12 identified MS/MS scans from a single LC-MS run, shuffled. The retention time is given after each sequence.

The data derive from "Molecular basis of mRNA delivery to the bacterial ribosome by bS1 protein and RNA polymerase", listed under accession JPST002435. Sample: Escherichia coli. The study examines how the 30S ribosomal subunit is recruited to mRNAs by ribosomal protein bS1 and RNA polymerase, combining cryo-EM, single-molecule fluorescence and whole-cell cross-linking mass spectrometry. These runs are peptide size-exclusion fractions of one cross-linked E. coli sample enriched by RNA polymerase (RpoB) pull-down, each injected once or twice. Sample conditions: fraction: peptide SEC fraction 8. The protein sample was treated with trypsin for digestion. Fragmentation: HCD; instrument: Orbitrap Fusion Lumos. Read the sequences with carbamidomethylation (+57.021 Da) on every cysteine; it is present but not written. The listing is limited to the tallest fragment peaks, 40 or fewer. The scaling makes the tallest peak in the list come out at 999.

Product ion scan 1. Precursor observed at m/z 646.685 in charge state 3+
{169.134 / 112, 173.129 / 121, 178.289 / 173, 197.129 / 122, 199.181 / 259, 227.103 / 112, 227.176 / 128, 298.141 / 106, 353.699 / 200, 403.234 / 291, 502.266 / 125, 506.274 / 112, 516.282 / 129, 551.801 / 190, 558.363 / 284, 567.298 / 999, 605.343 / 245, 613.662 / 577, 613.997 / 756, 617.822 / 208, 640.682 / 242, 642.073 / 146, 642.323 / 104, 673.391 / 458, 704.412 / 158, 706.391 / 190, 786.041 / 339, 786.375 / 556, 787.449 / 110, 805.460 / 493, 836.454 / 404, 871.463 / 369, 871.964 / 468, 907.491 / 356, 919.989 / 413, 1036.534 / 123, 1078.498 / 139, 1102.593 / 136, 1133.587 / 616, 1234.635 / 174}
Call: VPSAIHVTPEAYDGGLLAK (confidence 0.99)
Peak labels: 558.363 is y6 | 673.391 is y7 | 836.454 is y8 | 907.491 is y9 | 1036.534 is y10 | 1133.587 is y11 | 567.298 is y11^2 | 1234.635 is y12 | 617.822 is y12^2 | 871.463 is y17^2 | 919.989 is y18^2 | 613.662 is y18^3 | 197.129 is b2 | 605.343 is b6 | 704.412 is b7 | 805.460 is b8 | 403.234 is b8^2 | 516.282 is b10^2 | 1102.593 is b11 | 551.801 is b11^2 | 787.449 is b8-H2O | 169.134 is a2 | 640.682 is prec-H2O^3 | 199.181 is LL-CO internal | 227.103 is PE internal | 227.176 is LL internal | 298.141 is PEA internal | 506.274 is PSAIH internal | 613.997 is y18^3 13C | 871.964 is y17^2 13C
Retention time: 49.9 min

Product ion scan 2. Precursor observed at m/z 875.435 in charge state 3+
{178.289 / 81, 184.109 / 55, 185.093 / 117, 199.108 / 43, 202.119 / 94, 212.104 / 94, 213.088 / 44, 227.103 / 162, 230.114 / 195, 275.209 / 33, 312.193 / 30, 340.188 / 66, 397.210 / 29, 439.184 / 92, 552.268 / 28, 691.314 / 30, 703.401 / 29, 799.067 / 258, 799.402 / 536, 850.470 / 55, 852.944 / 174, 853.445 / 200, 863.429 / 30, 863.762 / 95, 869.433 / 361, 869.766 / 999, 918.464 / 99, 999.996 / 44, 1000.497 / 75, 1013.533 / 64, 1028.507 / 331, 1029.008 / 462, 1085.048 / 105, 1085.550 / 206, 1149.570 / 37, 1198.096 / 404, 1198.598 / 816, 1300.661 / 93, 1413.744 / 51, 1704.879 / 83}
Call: QTPEIGYMPGHLTWYFGEELKK (confidence 0.99)
Peak labels: 275.209 is y2 | 703.401 is y6 | 850.470 is y7 | 1013.533 is y8 | 1300.661 is y10 | 1413.744 is y11 | 1704.879 is y14 | 852.944 is y14^2 | 918.464 is y15^2 | 999.996 is y16^2 | 1028.507 is y17^2 | 1085.048 is y18^2 | 1149.570 is y19^2 | 1198.096 is y20^2 | 799.067 is y20^3 | 230.114 is b2 | 212.104 is b2-H2O | 213.088 is b2-NH3 | 439.184 is b4-NH3 | 552.268 is b5-NH3 | 202.119 is a2 | 869.433 is prec-H2O^3 | 869.766 is prec-NH3^3 | 199.108 is TP internal | 227.103 is PE internal | 340.188 is PEI internal | 397.210 is PEIG internal | 691.314 is PEIGYM internal | 799.402 is y20^3 13C | 853.445 is y14^2 13C | 1000.497 is y16^2 13C | 1029.008 is y17^2 13C | 1085.550 is y18^2 13C | 1198.598 is y20^2 13C
Retention time: 66.2 min

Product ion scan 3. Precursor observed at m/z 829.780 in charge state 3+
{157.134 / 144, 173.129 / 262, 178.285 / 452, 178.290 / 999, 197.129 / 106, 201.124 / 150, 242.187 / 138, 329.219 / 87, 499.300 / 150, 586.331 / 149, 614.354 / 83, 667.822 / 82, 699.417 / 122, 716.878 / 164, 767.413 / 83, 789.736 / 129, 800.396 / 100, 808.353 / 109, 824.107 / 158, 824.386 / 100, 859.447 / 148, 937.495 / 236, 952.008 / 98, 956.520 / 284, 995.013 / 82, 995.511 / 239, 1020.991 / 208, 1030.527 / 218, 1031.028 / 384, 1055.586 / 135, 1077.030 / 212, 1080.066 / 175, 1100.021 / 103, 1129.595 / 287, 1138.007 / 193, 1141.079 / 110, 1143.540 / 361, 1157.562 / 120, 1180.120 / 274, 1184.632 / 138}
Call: KTVVADGVGQGYKEVQEISPNLR (confidence 0.99)
Peak labels: 499.300 is y4 | 586.331 is y5 | 699.417 is y6 | 956.520 is y8 | 1055.586 is y9 | 1184.632 is y10 | 859.447 is y15^2 | 937.495 is y17^2 | 1030.527 is y19^2 | 1080.066 is y20^2 | 1129.595 is y21^2 | 1180.120 is y22^2 | 329.219 is b3 | 614.354 is b6 | 716.878 is b14^2 | 995.013 is b19^2 | 995.511 is b11-NH3 | 824.107 is prec-NH3^3 | 173.129 is TV-CO internal | 201.124 is TV internal | 1031.028 is y19^2 13C
Retention time: 44.1 min

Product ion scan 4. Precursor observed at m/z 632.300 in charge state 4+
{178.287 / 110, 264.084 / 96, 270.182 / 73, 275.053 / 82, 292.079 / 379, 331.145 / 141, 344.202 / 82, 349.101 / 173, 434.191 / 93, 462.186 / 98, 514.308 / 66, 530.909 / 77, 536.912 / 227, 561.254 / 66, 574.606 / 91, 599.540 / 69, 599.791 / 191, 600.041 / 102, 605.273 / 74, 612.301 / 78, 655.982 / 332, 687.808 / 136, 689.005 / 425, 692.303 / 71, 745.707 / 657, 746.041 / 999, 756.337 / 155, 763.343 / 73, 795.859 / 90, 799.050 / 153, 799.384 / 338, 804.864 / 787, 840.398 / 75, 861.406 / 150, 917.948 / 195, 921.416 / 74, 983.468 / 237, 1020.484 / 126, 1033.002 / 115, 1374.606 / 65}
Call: MCGLVMLLPHGYEGQGPEHSSAR (confidence 0.99)
Peak labels: 840.398 is y8 | 1374.606 is y13 | 687.808 is y13^2 | 756.337 is y14^2 | 804.864 is y15^2 | 536.912 is y15^3 | 861.406 is y16^2 | 574.606 is y16^3 | 917.948 is y17^2 | 612.301 is y17^3 | 983.468 is y18^2 | 655.982 is y18^3 | 1033.002 is y19^2 | 689.005 is y19^3 | 745.707 is y21^3 | 799.050 is y22^3 | 599.540 is y22^4 | 292.079 is b2 | 349.101 is b3 | 462.186 is b4 | 561.254 is b5 | 795.859 is y15-H2O^2 | 264.084 is a2 | 434.191 is a4 | 270.182 is GLV internal | 331.145 is CGL internal | 344.202 is LVM internal | 599.791 is y22^4 13C | 600.041 is y22^4 13C2 | 746.041 is y21^3 13C | 799.384 is y22^3 13C
Retention time: 50.4 min

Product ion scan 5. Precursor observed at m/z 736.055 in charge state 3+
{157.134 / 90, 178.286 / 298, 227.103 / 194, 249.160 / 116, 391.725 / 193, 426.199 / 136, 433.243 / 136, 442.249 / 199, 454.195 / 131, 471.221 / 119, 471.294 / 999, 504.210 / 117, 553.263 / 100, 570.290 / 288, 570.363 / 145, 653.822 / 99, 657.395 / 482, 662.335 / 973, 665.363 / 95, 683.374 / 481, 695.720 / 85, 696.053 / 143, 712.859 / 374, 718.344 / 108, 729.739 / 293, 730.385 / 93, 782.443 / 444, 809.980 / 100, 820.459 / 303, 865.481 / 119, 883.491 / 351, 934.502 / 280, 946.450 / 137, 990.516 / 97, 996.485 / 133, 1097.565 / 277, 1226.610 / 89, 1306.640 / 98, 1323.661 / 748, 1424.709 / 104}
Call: QADGVVIVTPEYNYSVPGGLK (confidence 0.99)
Peak labels: 471.294 is y5 | 570.363 is y6 | 657.395 is y7 | 820.459 is y8 | 934.502 is y9 | 1097.565 is y10 | 1226.610 is y11 | 1323.661 is y12 | 662.335 is y12^2 | 1424.709 is y13 | 712.859 is y13^2 | 471.221 is b5 | 570.290 is b6 | 683.374 is b7 | 782.443 is b8 | 883.491 is b9 | 1306.640 is y12-NH3 | 653.822 is y12-NH3^2 | 454.195 is b5-NH3 | 553.263 is b6-NH3 | 665.363 is b7-H2O | 865.481 is b9-H2O | 730.385 is prec-NH3^3 | 227.103 is PE internal | 504.210 is PEYN internal
Retention time: 67.8 min

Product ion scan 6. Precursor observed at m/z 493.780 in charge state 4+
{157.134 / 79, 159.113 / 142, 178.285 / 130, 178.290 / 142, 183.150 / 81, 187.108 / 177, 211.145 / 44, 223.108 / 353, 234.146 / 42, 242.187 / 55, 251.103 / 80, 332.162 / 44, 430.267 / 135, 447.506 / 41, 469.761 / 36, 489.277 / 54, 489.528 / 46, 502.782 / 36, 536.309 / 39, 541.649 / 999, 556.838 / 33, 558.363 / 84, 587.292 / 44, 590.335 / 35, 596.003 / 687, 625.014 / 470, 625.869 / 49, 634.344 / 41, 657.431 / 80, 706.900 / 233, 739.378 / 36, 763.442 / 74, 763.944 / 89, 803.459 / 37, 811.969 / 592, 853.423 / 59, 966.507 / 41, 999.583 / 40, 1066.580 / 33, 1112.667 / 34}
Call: VSYPIYHIDNIVKPVSK (confidence 0.99)
Peak labels: 234.146 is y2 | 430.267 is y4 | 558.363 is y5 | 657.431 is y6 | 999.583 is y9 | 1112.667 is y10 | 556.838 is y10^2 | 706.900 is y12^2 | 763.442 is y13^2 | 811.969 is y14^2 | 541.649 is y14^3 | 596.003 is y15^3 | 625.014 is y16^3 | 187.108 is b2 | 803.459 is y14-NH3^2 | 332.162 is b3-H2O | 159.113 is a2 | 489.277 is prec-H2O^4 | 183.150 is PI-CO internal | 211.145 is PI internal | 223.108 is SY-CO internal | 251.103 is SY internal | 739.378 is PIYHID internal | 489.528 is prec-H2O^4 13C | 763.944 is y13^2 13C
Retention time: 45.5 min

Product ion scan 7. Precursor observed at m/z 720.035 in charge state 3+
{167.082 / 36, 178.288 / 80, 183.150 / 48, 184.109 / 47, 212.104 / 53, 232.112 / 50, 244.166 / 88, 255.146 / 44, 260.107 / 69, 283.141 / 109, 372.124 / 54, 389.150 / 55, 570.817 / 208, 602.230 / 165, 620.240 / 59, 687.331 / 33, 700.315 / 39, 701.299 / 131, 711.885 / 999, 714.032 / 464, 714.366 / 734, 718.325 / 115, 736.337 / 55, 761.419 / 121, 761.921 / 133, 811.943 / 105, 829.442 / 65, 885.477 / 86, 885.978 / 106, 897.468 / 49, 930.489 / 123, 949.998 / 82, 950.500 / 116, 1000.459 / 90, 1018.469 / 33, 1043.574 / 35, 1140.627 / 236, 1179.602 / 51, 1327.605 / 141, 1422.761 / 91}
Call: QMEFTVPGGAPITGFLHMPK (confidence 0.99)
Peak labels: 244.166 is y2 | 829.442 is y7 | 930.489 is y8 | 1043.574 is y9 | 1140.627 is y10 | 570.817 is y10^2 | 1422.761 is y14 | 711.885 is y14^2 | 761.419 is y15^2 | 811.943 is y16^2 | 885.477 is y17^2 | 949.998 is y18^2 | 260.107 is b2 | 389.150 is b3 | 736.337 is b6 | 1018.469 is b10 | 372.124 is b3-NH3 | 620.240 is b5-NH3 | 718.325 is b6-H2O | 1000.459 is b10-H2O | 232.112 is a2 | 714.032 is prec-H2O^3 | 714.366 is prec-NH3^3 | 212.104 is PGG internal | 283.141 is PGGA internal | 761.921 is y15^2 13C | 885.978 is y17^2 13C | 950.500 is y18^2 13C
Retention time: 77.3 min

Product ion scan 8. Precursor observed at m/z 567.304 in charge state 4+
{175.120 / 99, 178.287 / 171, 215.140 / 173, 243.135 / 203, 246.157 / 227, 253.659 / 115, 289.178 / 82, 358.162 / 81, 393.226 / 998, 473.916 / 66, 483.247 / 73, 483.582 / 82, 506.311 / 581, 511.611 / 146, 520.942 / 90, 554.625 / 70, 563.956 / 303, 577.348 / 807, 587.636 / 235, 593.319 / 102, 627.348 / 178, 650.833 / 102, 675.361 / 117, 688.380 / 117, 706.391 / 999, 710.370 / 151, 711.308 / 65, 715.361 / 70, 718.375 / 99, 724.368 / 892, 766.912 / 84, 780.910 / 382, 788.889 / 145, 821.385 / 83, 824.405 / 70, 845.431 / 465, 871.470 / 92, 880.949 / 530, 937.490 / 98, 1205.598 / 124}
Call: IEDLRPFKADDFIEALFAR (confidence 0.99)
Peak labels: 175.120 is y1 | 246.157 is y2 | 393.226 is y3 | 506.311 is y4 | 253.659 is y4^2 | 577.348 is y5 | 289.178 is y5^2 | 706.391 is y6 | 675.361 is y17^3 | 718.375 is y18^3 | 243.135 is b2 | 358.162 is b3 | 627.348 is b5 | 871.470 is b7 | 593.319 is b10^2 | 650.833 is b11^2 | 724.368 is b12^2 | 483.247 is b12^3 | 780.910 is b13^2 | 520.942 is b13^3 | 845.431 is b14^2 | 563.956 is b14^3 | 880.949 is b15^2 | 587.636 is b15^3 | 937.490 is b16^2 | 688.380 is y6-H2O | 715.361 is b12-H2O^2 | 215.140 is a2 | 483.582 is b12^3 13C
Retention time: 89.0 min

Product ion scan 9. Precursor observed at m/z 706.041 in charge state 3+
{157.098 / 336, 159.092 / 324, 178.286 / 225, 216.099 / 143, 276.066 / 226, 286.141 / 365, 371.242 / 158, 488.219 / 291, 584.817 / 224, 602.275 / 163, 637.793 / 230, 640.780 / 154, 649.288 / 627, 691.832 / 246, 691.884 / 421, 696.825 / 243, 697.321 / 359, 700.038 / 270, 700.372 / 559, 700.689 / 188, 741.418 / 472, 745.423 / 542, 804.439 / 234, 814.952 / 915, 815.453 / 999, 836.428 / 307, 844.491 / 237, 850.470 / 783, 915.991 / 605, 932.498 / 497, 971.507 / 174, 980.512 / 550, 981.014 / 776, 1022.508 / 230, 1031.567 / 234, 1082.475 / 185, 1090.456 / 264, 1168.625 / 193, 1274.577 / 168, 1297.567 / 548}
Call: GVEMAFVTLHVGAGTFQPVR (confidence 0.99)
Peak labels: 371.242 is y3 | 804.439 is y7 | 932.498 is y9 | 1031.567 is y10 | 1168.625 is y11 | 584.817 is y11^2 | 691.884 is y13^2 | 741.418 is y14^2 | 814.952 is y15^2 | 850.470 is y16^2 | 915.991 is y17^2 | 980.512 is y18^2 | 157.098 is b2 | 286.141 is b3 | 488.219 is b5 | 971.507 is b19^2 | 700.038 is prec-H2O^3 | 700.372 is prec-NH3^3 | 815.453 is y15^2 13C | 981.014 is y18^2 13C
Retention time: 70.1 min

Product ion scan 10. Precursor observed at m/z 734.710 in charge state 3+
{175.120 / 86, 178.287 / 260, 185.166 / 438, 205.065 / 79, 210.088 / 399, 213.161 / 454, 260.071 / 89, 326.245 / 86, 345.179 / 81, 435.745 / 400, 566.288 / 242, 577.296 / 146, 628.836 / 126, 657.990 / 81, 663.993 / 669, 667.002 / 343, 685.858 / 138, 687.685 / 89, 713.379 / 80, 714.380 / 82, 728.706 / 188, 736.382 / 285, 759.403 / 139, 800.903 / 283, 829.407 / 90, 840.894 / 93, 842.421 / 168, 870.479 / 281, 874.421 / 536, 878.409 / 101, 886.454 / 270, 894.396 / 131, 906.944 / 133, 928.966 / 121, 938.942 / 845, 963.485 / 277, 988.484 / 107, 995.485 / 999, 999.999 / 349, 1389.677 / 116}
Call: LVIEM(+15.99)ETNGTIDPEEAIRR (confidence 0.99)
Peak labels: 175.120 is y1 | 870.479 is y7 | 435.745 is y7^2 | 628.836 is y11^2 | 685.858 is y12^2 | 736.382 is y13^2 | 800.903 is y14^2 | 874.421 is y15^2 | 938.942 is y16^2 | 995.485 is y17^2 | 663.993 is y17^3 | 213.161 is b2 | 326.245 is b3 | 842.421 is y15-CH4SO^2 | 906.944 is y16-CH4SO^2 | 963.485 is y17-CH4SO^2 | 185.166 is a2 | 713.379 is prec-CH4SO^3 | 728.706 is prec-H2O^3
Retention time: 49.4 min

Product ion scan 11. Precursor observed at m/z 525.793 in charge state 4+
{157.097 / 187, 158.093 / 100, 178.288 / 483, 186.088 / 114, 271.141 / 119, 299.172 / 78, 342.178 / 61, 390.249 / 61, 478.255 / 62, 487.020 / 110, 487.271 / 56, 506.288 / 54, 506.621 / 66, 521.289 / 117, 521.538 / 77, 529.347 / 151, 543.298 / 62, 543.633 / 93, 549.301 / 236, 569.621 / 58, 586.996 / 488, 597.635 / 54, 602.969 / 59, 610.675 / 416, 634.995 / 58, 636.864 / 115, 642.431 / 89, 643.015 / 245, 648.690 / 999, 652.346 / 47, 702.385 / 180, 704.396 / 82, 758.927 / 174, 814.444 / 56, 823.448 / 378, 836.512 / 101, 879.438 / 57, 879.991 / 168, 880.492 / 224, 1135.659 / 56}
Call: GVNAIELMHDAIGHILQLR (confidence 0.99)
Peak labels: 529.347 is y4 | 642.431 is y5 | 390.249 is y6^2 | 836.512 is y7 | 1135.659 is y10 | 636.864 is y11^2 | 702.385 is y12^2 | 758.927 is y13^2 | 506.288 is y13^3 | 823.448 is y14^2 | 549.301 is y14^3 | 879.991 is y15^2 | 586.996 is y15^3 | 610.675 is y16^3 | 648.690 is y17^3 | 157.097 is b2 | 271.141 is b3 | 342.178 is b4 | 158.093 is y1-NH3 | 814.444 is y14-H2O^2 | 521.289 is prec-H2O^4 | 521.538 is prec-NH3^4 | 186.088 is NA internal | 299.172 is NAI internal | 506.621 is y13^3 13C | 880.492 is y15^2 13C
Retention time: 95.8 min

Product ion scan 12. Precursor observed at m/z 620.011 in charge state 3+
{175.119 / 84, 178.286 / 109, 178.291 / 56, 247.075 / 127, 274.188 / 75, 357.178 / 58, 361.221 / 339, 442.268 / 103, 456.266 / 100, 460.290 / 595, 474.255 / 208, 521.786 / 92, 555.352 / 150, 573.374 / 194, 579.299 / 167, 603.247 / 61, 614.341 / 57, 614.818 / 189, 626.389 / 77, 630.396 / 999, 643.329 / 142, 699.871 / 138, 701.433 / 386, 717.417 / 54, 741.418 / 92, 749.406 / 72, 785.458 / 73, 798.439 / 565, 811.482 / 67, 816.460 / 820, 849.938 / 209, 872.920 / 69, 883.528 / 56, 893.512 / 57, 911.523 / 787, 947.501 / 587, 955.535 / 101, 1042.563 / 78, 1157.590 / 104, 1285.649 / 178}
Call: KIEALADGIMDAGLVSVR (confidence 0.99)
Peak labels: 175.119 is y1 | 274.188 is y2 | 361.221 is y3 | 460.290 is y4 | 573.374 is y5 | 630.396 is y6 | 701.433 is y7 | 816.460 is y8 | 947.501 is y9 | 474.255 is y9^2 | 442.268 is b4 | 555.352 is b5 | 626.389 is b6 | 741.418 is b7 | 798.439 is b8 | 911.523 is b9 | 456.266 is b9^2 | 1042.563 is b10 | 521.786 is b10^2 | 1157.590 is b11 | 579.299 is b11^2 | 614.818 is b12^2 | 1285.649 is b13 | 643.329 is b13^2 | 699.871 is b14^2 | 749.406 is b15^2 | 893.512 is b9-H2O | 883.528 is a9 | 614.341 is prec-NH3^3 | 247.075 is MD internal | 357.178 is LADG internal
Retention time: 67.1 min